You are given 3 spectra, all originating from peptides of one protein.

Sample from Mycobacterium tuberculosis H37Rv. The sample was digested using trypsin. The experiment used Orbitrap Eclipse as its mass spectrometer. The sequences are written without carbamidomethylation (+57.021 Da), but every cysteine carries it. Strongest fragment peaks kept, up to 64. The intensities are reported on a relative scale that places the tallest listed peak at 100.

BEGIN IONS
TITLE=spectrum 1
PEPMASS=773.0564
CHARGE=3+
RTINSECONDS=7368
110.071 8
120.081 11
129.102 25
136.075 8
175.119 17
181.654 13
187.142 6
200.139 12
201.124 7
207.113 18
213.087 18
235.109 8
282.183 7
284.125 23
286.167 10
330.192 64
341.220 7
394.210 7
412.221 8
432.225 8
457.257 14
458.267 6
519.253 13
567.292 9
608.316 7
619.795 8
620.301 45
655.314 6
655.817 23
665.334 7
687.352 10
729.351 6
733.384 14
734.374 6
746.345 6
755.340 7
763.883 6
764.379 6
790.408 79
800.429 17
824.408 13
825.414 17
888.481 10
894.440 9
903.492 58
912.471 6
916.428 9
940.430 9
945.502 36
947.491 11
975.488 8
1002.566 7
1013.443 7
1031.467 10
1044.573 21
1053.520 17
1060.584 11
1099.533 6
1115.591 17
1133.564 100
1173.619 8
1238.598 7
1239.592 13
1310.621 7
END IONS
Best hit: TTDADIEGLDLGNVLGITSGAER
How sure: 0.99
Identified fragments: y1 (175.12), y4 (432.23), y5 (519.25), y6 (620.30), y7 (733.38), y8 (790.41), y9 (903.49), b9 (916.43), y10 (1002.57), b10-18 (1013.44), y12 (1173.62)

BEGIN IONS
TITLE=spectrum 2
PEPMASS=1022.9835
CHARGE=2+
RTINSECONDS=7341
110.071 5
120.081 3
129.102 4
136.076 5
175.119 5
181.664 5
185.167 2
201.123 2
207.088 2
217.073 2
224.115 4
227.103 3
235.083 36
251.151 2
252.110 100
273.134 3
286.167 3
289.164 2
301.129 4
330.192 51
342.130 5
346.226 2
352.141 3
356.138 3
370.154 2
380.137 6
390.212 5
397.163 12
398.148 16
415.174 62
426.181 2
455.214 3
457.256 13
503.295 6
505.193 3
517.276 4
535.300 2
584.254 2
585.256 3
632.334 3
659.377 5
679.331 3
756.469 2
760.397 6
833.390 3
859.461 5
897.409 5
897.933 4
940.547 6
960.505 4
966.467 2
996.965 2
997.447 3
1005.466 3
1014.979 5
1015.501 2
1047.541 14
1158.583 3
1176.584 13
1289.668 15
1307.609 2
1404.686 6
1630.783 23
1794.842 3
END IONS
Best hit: NHYPEDIESTVQEITGGR
How sure: 0.99
Identified fragments: immonium H (110.07), immonium Y (136.08), y1 (175.12), int TV (201.12), a2 (224.12), int PE (227.10), b2-17 (235.08), b2 (252.11), int HY-28 (273.13), y3 (289.16), int HY (301.13), int PED (342.13), y4 (390.21), b3-18 (397.16), b3-17 (398.15), b3 (415.17), int PEDI (455.21), y5 (503.30), int YPED (505.19), int PEDIE (584.25), y6 (632.33), y7 (760.40), y8 (859.46), y9 (960.51), y10 (1047.54), y11-18 (1158.58), y11 (1176.58), y12 (1289.67), y13 (1404.69), y15 (1630.78)

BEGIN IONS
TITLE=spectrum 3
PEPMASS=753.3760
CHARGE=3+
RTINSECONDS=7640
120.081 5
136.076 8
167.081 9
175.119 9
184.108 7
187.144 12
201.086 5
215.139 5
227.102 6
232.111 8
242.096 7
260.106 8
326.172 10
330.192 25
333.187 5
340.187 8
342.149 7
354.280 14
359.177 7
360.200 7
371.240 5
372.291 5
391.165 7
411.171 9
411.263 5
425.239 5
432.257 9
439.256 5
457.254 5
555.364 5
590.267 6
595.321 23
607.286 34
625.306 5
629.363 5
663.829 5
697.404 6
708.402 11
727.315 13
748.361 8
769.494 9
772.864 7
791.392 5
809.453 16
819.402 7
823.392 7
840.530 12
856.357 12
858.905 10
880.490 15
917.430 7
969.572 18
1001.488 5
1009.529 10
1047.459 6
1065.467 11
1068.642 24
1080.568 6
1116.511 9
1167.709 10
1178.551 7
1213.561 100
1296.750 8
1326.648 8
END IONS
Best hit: EDM(ox)IRPSYGLAEATLYVASR
How sure: 0.99
Identified fragments: immonium Y (136.08), y1 (175.12), y3 (333.19), y4 (432.26), y5 (595.32), y6 (708.40), y7 (809.45), b15-18^2 (823.39), y8 (880.49), y9 (1009.53), b9-18 (1047.46), b9 (1065.47), y10 (1080.57), b10 (1178.55)
Apparently also in the isolation window: QMVSVATAM(ox)IPFLEHDDANR (3+, m/z 754.36): b2 (260.11), b3 (359.18), y3 (360.20), y6 (727.32), y7 (856.36), y9 (1116.51), y10 (1213.56), y11 (1326.65)

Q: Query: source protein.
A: Putative fatty-acid--CoA ligase FadD21 (fadD21, P9WQ49).

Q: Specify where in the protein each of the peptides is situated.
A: TTDADIEGLDLGNVLGITSGAER (279-301), EDMIRPSYGLAEATLYVASR (321-340), NHYPEDIESTVQEITGGR (470-487).

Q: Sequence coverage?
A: The sequence coverage is 61 of 578 residues, equal to 11%.